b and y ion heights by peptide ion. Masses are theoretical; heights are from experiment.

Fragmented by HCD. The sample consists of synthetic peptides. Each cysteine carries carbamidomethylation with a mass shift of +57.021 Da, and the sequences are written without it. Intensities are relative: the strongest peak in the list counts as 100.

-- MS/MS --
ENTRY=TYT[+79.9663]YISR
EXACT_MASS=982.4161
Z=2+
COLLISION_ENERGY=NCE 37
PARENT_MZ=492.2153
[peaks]
- 175.119,34 <y1>
- 262.151,40 <y2>
- 265.118,15 <b2>
- 269.653,4 <y4²⁺>
- 375.235,67 <y3>
- 446.132,4 <b3>
- 538.298,100 <y4>

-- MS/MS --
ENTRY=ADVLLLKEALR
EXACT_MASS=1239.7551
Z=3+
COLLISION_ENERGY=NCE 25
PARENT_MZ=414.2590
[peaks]
- 175.119,5 <y1>
- 187.071,24 <b2>
- 286.140,8 <b3>
- 288.203,2 <y2>
- 308.692,9 <y5²⁺>
- 359.240,7 <y3>
- 365.235,14 <y6²⁺>
- 399.224,3 <b4>
- 421.777,44 <y7²⁺>
- 478.319,75 <y8²⁺>
- 488.283,23 <y4>
- 512.308,2 <b5>
- 527.853,100 <y9²⁺>
- 585.366,96 <y10²⁺>
- 616.378,28 <y5>
- 729.462,23 <y6>
- 842.546,13 <y7>
- 955.630,3 <y8>

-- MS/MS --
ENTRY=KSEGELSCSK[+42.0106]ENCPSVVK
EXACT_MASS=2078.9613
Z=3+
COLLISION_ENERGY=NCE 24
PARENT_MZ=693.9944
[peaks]
- 147.113,56 <y1>
- 246.181,45 <y2>
- 402.208,10 <y7²⁺>
- 529.334,77 <y5>
- 531.241,20 <b5>
- 551.782,17 <y9²⁺>
- 595.298,18 <y10²⁺>
- 639.288,26 <b11²⁺>
- 644.325,47 <b6>
- 675.313,24 <y11²⁺>
- 689.365,38 <y6>
- 696.309,17 <b12²⁺>
- 718.829,18 <y12²⁺>
- 731.357,36 <b7>
- 775.371,6 <y13²⁺>
- 776.324,49 <b13²⁺>
- 803.408,91 <y7>
- 891.388,37 <b8>
- 917.901,17 <b16²⁺>
- 932.451,100 <y8>
- 967.435,17 <b17²⁺>
- 978.420,33 <b9>
- 1102.556,15 <y9>
- 1148.525,20 <b10>
- 1189.588,15 <y10>